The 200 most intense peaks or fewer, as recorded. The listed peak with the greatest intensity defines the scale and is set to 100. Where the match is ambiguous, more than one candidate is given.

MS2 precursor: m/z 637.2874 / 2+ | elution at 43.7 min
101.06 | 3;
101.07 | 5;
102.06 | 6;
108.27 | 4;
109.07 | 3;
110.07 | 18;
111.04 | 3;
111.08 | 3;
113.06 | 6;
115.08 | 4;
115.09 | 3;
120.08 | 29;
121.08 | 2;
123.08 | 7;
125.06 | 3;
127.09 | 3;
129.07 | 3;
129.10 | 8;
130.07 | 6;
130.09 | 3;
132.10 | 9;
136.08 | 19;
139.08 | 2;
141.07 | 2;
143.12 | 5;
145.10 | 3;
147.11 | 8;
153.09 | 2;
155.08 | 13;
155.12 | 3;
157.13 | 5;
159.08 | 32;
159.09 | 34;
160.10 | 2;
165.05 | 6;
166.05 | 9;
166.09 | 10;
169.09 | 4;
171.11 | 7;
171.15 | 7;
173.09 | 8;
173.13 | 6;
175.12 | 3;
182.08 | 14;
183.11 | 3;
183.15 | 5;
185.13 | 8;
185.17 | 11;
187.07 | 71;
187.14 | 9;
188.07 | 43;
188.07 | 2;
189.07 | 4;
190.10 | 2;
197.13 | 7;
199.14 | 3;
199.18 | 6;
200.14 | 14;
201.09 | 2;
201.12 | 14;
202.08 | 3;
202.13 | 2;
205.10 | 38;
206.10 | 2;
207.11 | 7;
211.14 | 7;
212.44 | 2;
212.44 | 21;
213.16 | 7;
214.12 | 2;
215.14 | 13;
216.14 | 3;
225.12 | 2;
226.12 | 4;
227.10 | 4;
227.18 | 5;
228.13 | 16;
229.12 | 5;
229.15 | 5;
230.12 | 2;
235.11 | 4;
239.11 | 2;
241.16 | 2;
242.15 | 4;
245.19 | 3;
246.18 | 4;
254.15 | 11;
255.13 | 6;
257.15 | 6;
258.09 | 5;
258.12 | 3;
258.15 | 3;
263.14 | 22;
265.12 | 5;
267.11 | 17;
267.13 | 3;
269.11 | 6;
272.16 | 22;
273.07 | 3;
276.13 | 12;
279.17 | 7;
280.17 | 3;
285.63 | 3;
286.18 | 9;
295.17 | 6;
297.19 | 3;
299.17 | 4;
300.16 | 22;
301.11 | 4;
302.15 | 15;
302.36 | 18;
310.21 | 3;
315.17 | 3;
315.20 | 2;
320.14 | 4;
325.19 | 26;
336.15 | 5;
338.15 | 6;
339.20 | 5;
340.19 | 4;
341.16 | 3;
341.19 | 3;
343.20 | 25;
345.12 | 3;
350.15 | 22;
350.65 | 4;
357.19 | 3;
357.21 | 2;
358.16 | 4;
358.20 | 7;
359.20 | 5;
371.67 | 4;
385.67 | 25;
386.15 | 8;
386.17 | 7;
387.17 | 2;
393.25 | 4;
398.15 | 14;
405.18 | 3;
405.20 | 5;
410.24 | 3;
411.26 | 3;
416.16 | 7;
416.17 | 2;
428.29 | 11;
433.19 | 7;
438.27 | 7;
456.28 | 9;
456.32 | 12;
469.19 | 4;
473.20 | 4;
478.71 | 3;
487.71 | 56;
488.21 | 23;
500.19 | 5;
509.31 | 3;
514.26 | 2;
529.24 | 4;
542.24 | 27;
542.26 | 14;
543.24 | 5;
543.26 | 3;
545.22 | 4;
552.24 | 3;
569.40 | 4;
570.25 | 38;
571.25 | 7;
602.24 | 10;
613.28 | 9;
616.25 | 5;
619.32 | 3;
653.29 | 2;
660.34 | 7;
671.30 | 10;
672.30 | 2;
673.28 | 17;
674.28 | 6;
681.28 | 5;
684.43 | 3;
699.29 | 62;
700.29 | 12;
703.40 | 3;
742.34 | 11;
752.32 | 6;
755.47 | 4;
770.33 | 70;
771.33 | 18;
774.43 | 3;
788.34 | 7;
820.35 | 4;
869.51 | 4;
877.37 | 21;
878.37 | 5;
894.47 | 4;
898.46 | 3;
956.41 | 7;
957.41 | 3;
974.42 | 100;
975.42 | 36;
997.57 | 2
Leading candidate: DAIPGFMHEAW, probability 0.99
Elemental formula: C59H80N14O16S; Explained intensity: 43%; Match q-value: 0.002; Specificity: one end was not made by the enzyme
Ion assignments:
- immonium E, 102.06
- immonium H, 110.07
- immonium F, 120.08
- immonium F M+1, 121.08
- a(2), 159.08
- immonium W, 159.09
- immonium W M+1, 160.10
- b(2), 187.07
- b(2) M+1, 188.07
- y(1), 205.10
- y(1) M+1, 206.10
- y(2)-18, 258.12
- a(3), 272.16
- y(2), 276.13
- b(3), 300.16
- PGF internal, 302.15
- HEA-18 internal, 320.14
- HEA internal, 338.15
- AIPG internal, 339.20
- y(3)-18, 387.17
- MHE internal, 398.15
- y(3), 405.18
- FMH internal, 416.17
- PGFM internal, 433.19
- MHEA internal, 469.19
- GFMH internal, 473.20
- y(8)-18^2, 478.71
- y(8)^2, 487.71
- y(8)^2 M+1, 488.21
- y(4), 542.24
- y(4) M+1, 543.24
- FMHE internal, 545.22
- PGFMH internal, 570.25
- PGFMH internal M+1, 571.25
- y(5), 673.28
- y(5) M+1, 674.28
- PGFMHE internal, 699.29
- PGFMHE internal M+1, 700.29
- y(6), 820.35
- y(7), 877.37
- y(7) M+1, 878.37
- y(8)-18, 956.41
- y(8)-18 M+1, 957.41
- y(8), 974.42
- y(8) M+1, 975.42

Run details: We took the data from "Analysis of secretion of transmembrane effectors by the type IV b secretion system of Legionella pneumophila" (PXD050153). Biological source: Legionella pneumophila. Enzyme used for proteolysis: trypsin. Tandem mass spectra were obtained on Q Exactive by means of HCD fragmentation.